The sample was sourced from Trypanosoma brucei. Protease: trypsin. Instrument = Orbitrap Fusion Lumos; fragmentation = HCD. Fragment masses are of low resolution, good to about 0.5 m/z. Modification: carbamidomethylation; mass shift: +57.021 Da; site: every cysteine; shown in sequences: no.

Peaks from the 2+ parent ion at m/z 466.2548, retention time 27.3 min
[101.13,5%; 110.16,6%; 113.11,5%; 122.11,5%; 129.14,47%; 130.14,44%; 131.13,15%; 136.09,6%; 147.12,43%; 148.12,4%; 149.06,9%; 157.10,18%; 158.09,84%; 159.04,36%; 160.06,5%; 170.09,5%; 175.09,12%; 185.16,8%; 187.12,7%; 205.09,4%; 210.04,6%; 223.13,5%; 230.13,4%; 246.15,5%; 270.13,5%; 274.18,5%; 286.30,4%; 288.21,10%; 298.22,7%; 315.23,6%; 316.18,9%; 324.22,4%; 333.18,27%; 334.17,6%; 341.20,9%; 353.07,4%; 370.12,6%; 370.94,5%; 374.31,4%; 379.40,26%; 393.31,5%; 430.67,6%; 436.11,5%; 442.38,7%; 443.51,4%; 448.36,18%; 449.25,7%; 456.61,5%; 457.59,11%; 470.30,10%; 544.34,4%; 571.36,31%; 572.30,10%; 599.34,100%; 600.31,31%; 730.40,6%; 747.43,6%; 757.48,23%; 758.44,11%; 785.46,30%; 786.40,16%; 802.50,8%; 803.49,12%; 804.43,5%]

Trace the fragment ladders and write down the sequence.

Precursor at m/z 466.2548 and 2+, hence neutral mass 930.495 Da.

y ladder, read from the C-terminal end, beginning with water plus a proton (19.018):
y1 147.12: +128.10 = K/Q
y2 333.18: +186.06 = W
y? 747.43: +414.25 = a stretch that the mass alone does not identify
What remains between the final y ion and the whole peptide (MH+)? 184.07 = a gap that could be A + L/I, or P + S

Start at 1.007 (a proton) and follow the b series from the N-terminus:
b2 185.16: +184.15 = a gap that could be A + L/I, or P + S
b3 341.20: +156.04 = R
b4 470.30: +129.10 = E
b5 599.34: +129.04 = E
b6 785.46: +186.12 = W
Step from the last b ion to MH+ less water: 128.03 = K/Q

What the steps support is <184.15>REEW(K/Q); they leave the rest open.

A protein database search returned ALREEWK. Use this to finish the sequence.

- AL: calculated 184.121, observed 184.15
Its calculated mass is 930.492 Da, and the precursor gives 930.495.

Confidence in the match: confident, 99%
Peaks accounted for: 129.14 is y(1)-18; 147.12 is y(1); 157.10 is a(2); 185.16 is b(2); 315.23 is y(2)-18; 316.18 is y(2)-17; 324.22 is b(3)-17; 333.18 is y(2); 341.20 is b(3); 457.59 is parent-18(2+); 470.30 is b(4); 599.34 is b(5); 600.31 is b(5) iso1; 730.40 is y(5)-17; 747.43 is y(5); 785.46 is b(6); 786.40 is b(6) iso1